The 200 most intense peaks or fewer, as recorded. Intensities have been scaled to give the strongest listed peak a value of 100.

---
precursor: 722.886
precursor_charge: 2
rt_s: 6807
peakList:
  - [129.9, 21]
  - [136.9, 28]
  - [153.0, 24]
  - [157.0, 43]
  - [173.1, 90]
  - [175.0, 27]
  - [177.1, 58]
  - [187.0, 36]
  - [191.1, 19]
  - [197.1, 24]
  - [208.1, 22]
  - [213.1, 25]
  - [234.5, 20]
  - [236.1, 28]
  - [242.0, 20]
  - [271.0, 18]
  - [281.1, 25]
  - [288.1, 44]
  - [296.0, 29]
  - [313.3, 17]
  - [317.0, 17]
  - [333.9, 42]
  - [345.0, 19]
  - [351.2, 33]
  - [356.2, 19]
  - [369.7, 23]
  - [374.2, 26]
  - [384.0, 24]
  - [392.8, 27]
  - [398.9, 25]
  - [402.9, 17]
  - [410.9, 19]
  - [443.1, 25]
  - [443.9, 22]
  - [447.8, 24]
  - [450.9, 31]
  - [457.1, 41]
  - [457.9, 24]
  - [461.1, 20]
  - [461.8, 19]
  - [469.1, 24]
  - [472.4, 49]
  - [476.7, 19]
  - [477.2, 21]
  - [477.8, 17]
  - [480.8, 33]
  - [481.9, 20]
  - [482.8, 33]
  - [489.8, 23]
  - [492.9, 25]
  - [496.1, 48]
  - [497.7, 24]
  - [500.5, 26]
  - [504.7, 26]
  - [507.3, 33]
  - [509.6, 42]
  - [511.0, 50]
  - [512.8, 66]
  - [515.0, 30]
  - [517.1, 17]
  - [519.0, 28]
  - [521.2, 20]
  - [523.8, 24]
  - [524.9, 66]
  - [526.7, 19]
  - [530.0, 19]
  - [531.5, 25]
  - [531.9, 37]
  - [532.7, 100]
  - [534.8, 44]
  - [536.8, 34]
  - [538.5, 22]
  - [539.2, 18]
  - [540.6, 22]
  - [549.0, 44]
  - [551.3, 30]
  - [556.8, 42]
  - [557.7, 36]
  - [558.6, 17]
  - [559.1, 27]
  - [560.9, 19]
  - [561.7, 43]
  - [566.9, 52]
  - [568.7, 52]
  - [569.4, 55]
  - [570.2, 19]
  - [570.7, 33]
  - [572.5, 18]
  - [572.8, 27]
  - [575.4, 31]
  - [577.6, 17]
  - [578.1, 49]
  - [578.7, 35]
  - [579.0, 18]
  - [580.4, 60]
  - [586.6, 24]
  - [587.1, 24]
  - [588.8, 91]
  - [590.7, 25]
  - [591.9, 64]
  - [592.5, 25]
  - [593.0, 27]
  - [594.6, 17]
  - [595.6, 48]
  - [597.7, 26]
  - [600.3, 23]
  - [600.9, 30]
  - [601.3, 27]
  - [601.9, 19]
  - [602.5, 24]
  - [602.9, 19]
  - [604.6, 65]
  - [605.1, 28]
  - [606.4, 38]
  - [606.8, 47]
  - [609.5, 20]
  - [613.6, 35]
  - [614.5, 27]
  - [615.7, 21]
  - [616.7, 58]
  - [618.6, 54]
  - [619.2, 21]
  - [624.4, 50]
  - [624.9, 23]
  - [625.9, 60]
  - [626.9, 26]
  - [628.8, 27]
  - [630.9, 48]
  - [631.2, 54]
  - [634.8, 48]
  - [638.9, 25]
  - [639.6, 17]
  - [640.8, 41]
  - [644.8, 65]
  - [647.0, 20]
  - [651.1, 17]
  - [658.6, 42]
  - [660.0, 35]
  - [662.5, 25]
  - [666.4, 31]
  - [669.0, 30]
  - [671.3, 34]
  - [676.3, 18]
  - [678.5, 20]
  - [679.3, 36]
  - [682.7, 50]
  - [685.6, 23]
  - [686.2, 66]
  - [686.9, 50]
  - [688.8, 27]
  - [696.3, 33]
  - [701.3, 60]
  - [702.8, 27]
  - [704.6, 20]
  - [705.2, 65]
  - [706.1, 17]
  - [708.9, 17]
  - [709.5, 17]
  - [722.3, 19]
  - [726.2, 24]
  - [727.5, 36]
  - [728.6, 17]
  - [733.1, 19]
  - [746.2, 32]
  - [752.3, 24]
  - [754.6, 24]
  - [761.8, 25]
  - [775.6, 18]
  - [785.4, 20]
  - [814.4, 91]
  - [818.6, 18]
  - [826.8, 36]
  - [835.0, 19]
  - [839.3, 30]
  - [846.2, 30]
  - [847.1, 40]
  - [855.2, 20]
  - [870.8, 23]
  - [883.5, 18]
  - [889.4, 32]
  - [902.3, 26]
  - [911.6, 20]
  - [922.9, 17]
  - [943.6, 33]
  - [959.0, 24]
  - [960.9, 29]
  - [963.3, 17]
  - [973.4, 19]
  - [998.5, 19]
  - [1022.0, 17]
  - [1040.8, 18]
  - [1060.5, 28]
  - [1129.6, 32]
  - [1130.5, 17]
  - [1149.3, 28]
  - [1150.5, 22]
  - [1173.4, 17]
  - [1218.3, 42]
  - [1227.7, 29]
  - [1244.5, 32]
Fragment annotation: y1 +R = 175.0; y5 = 600.3; y6 +T = 701.3; y6^2 = 351.2; y7 +L = 814.4; y8 +E = 943.6; y10 +DA = 1129.6; y11 +D = 1244.5; b6 = 631.2; b9 +LTQ = 973.4; y1-18 = 157.0; b7-18 = 726.2; a2 = 173.1; y2 or a3 = 288.1; y4 or y8^2 = 472.4; y10 iso1 = 1130.5
Sequences that fit:
#1 SLDDAELTQLALR | 90%
Molecular formula: C61H105N17O23 | Monoisotopic mass: 1443.7569 Da | Explained intensity: 11% | Bonds covered: 8 of 12 | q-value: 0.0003 | Organism: Cupriavidus necator | Precursor neutral mass: 1443.757 Da

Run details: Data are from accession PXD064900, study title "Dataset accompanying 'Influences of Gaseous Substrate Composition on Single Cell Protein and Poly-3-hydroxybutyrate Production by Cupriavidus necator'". The sample comes from Cupriavidus necator H16. Recorded for this sample: strain: H16 (ATCC 17699); material: cell pellet; medium: defined minimal medium DSM 55 modified. The peptides result from digestion with trypsin. Instrument used: Orbitrap Fusion Lumos. MS2 resolution: low (0.5 m/z tolerance).